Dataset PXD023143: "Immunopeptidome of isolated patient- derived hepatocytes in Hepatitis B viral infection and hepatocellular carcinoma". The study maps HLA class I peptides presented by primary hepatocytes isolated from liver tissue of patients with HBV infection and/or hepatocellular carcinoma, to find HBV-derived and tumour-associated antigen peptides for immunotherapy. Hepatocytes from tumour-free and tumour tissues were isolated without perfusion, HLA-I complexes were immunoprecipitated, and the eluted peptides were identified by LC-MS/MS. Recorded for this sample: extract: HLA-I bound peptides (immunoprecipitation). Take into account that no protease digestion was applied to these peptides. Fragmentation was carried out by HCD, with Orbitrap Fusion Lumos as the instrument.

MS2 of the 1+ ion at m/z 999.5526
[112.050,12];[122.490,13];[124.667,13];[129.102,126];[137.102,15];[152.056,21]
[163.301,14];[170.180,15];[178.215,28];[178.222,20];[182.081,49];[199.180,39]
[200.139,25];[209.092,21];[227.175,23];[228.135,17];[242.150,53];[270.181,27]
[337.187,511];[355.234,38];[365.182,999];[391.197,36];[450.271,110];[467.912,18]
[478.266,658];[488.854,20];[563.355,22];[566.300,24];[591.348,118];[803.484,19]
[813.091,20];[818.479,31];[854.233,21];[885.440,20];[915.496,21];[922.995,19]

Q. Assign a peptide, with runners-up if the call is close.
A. (pyro)-QPGVLIQVY, 0.99

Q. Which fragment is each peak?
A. 365.182 -> b4, 478.266 -> b5, 337.187 -> a4, 591.348 -> b6, 450.271 -> a5, 242.150 -> int. IQ, 182.081 -> y1, 199.180 -> int. LI-CO, 355.234 -> int. LIQ, 391.197 -> y3-H2O, 818.479 -> b8, 270.181 -> int. GVL, 200.139 -> int. QV-CO, 227.175 -> int. LI, 563.355 -> a6, 209.092 -> b2, 228.135 -> int. QV